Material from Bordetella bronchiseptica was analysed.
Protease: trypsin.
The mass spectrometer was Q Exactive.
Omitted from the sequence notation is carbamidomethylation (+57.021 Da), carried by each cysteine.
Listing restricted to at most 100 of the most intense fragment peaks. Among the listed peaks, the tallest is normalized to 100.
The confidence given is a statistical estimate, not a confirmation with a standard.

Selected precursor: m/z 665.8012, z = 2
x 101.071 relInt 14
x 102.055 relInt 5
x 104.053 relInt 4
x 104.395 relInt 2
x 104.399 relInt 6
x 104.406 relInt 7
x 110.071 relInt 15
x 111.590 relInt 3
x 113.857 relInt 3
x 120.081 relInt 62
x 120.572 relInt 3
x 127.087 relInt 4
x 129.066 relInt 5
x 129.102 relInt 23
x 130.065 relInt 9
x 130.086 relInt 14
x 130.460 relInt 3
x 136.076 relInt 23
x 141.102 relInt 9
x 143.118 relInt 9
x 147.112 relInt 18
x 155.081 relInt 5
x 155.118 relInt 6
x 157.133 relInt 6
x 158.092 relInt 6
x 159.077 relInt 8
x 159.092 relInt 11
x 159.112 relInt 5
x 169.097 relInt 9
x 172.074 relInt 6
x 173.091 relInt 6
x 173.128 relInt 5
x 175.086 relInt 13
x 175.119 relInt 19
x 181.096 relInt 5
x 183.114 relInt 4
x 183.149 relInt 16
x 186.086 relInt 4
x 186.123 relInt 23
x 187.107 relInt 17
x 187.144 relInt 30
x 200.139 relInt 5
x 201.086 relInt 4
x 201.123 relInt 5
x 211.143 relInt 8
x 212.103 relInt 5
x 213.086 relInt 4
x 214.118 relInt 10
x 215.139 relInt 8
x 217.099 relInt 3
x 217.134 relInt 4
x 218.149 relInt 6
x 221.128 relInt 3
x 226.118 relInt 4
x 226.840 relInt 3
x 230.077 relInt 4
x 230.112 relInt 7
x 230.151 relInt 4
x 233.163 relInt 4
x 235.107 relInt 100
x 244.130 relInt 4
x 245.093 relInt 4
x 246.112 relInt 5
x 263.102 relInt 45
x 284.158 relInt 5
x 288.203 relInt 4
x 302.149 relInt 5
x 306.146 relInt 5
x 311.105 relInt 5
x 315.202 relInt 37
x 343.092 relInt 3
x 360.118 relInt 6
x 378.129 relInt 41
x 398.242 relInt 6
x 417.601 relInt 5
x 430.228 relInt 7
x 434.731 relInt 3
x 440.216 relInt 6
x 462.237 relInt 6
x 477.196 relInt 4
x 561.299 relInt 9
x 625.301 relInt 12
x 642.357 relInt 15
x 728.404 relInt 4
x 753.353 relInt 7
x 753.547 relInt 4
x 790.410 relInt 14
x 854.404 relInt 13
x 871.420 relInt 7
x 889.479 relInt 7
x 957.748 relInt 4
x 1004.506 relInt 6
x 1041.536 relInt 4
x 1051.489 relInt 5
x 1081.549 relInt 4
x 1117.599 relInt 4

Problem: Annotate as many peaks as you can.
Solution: 147.11 [y1 +K] | 218.15 [y2 +A] | 315.20 [y3 +P] | 462.24 [y4 +M[Oxidation]] | 625.30 [y5 +Y] | 753.35 [y6 +Q] | 854.40 [y7 +T] | 263.10 [b2 +DF] | 378.13 [b3 +D] | 477.20 [b4 +V] | 129.10 [y1-18] | 130.09 [y1-17] | 200.14 [y2-18] | 201.12 [y2-17] | 398.24 [y4-64] | 561.30 [y5-64] | 790.41 [y7-64] | 889.48 [y8-64] | 1004.51 [y9-64] | 245.09 [b2-18] | 360.12 [b3-18] | 235.11 [a2] | 141.10 [int. PA-28] | 169.10 [int. PA] | 212.10 [int. TQ-18] | 230.11 [int. TQ] | 311.11 [int. YM[Oxidation]] | 101.07 [Imm-Q] | 104.05 [Imm-M] | 120.08 [Imm-F] | 136.08 [Imm-Y]

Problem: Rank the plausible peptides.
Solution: DFDVTQYM[Oxidation]PAK (0.99)

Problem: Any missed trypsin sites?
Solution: Missed sites: 0.

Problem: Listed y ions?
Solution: y1, y2, y3, y4, y5, y6 and y7.